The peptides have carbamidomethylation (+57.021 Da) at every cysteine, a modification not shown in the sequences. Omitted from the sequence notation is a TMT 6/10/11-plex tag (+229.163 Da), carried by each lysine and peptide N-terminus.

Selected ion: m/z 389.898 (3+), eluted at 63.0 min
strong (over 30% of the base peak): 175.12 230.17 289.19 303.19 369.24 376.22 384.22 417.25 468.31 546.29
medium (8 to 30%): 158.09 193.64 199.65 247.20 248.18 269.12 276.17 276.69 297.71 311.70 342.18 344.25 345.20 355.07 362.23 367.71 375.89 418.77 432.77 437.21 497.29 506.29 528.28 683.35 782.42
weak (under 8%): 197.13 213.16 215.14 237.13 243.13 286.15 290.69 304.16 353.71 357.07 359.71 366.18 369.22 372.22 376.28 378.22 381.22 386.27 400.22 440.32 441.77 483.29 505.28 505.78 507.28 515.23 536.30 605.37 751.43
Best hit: RVHELER (0.99)
Calculated mass: 1166.6723 Da | Matched intensity: 58% | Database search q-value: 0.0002 | Order taken from the database: none
Labelled peaks: 175.12 = y1+; 304.16 = y2+; 417.25 = y3+; 546.29 = y4+; 683.35 = y5+; 342.18 = y5++; 782.42 = y6+; 386.27 = b1+; 193.64 = b1++; 311.70 = b3++; 376.22 = b4++; 432.77 = b5++; 497.29 = b6++; 158.09 = y1-NH3+; 286.15 = y2-H2O+; 400.22 = y3-NH3+; 528.28 = y4-H2O+; 468.31 = b2-NH3+; 605.37 = b3-NH3+; 303.19 = b3-NH3++; 367.71 = b4-NH3++; 384.22 = precursor-NH3+++; 215.14 = internal-EL-CO; 237.13 = internal-VH; 243.13 = internal-EL; 366.18 = internal-VHE; 230.17 = cleaved tag

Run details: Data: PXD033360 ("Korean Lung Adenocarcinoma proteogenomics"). Biological source: Homo sapiens. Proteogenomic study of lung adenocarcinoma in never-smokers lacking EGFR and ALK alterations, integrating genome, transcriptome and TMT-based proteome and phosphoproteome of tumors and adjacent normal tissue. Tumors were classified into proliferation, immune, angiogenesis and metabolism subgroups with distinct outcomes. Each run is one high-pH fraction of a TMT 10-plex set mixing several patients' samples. Recorded for this sample: material: lung tissue; clinical group: never-smoker lung adenocarcinoma without EGFR or ALK alteration; extract: tryptic peptides, high-pH reversed-phase fraction, global proteome; fraction: 24. Peptides were generated by digestion with trypsin. Tandem mass spectra were obtained on Q Exactive by means of HCD fragmentation.